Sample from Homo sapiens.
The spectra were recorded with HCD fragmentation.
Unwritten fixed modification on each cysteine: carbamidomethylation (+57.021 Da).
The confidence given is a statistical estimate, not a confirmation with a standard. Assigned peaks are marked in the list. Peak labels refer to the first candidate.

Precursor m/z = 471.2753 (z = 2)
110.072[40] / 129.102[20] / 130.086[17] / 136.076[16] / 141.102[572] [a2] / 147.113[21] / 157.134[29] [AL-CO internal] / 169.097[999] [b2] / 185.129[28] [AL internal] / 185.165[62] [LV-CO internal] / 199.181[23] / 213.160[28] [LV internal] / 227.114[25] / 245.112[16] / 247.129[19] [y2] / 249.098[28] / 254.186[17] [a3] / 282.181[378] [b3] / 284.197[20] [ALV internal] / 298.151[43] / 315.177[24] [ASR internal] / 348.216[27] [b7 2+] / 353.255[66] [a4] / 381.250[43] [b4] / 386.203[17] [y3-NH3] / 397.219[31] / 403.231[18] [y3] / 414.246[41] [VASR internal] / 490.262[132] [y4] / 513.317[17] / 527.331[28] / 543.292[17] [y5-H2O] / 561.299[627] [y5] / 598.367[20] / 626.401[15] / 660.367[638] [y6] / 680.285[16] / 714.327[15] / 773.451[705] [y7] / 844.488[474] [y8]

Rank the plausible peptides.
  PALVASRVE | 99%

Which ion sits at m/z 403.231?
At m/z 403.231 the ion is y3, which denotes the last 3 residues (RVE), charge 1+.